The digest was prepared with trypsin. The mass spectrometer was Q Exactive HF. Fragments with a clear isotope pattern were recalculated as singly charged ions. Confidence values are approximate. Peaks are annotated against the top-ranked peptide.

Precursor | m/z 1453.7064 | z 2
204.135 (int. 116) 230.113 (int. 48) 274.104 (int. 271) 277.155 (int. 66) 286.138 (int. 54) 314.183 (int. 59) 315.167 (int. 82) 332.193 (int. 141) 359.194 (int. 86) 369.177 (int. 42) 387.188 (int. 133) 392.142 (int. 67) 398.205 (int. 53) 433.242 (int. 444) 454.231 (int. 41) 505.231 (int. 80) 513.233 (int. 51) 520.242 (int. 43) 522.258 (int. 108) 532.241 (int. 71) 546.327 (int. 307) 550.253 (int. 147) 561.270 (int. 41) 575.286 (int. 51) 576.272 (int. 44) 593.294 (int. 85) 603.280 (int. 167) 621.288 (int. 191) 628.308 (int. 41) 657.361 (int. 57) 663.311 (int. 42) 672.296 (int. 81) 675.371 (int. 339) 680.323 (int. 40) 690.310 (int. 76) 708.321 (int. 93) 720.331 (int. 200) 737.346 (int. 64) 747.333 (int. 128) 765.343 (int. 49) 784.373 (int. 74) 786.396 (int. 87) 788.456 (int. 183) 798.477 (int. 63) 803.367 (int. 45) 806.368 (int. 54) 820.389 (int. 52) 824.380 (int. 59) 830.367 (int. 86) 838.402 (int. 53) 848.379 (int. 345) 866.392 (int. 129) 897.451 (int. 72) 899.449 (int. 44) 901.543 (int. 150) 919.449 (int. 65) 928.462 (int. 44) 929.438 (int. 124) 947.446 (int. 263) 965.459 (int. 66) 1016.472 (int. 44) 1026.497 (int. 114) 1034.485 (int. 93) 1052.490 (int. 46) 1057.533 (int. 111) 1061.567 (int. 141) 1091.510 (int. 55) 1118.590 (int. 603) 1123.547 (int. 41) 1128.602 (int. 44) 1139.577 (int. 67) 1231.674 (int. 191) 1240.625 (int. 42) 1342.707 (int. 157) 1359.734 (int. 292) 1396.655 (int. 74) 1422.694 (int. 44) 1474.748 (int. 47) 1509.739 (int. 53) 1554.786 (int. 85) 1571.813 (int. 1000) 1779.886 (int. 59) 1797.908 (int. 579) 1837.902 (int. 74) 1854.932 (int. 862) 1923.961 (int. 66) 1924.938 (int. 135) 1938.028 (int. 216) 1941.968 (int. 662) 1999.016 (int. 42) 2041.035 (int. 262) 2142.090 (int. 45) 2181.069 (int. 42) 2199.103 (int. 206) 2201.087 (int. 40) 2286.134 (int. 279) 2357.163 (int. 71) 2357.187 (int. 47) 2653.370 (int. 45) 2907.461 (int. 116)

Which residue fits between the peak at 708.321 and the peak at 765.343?
A difference of 57.022 is observed; it matches glycine (G), residue mass 57.021.

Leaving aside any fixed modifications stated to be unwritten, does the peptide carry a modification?
Yes, it carries carbamidomethylation on C20.

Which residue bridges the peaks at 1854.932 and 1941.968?
The gap equals 87.036 and corresponds to serine (S), which has a residue mass of 87.032.

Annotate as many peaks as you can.
mz,ion
204.135,y2
230.113,TQ internal
274.104,b3
277.155,LY internal
286.138,GDL internal
314.183,y3-18
315.167,y3-17
332.193,y3
359.194,a4
369.177,b4-18
387.188,b4
433.242,y4
454.231,PDQL internal
522.258,a5
532.241,b5-18
546.327,y5
550.253,b5
593.294,a6
603.280,b6-18
621.288,b6
657.361,y6-18
675.371,y6
680.323,a7
690.310,b7-18
708.321,b7
737.346,a8
747.333,b8-18
765.343,b8
788.456,y7
838.402,a9
848.379,b9-18
866.392,b9
901.543,y8
919.449,y17-17^2
947.446,b10-18
965.459,b10
1034.485,b11-18
1052.490,b11
1061.567,y9
1091.510,b12-18
1118.590,y10
1231.674,y11
1342.707,y12-17
1359.734,y12
1474.748,y13
1554.786,y14-17
1571.813,y14
1779.886,y16-18
1797.908,y16
1837.902,y17-17
1854.932,y17
1923.961,y18-18
1924.938,y18-17
1941.968,y18
2041.035,y19
2142.090,y20
2199.103,y21
2286.134,y22
2357.163,y23

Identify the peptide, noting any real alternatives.
TGDLYASGTVSGPEPDQLGC(cam)LLELTQGK, probability 0.99

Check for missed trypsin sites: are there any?
No.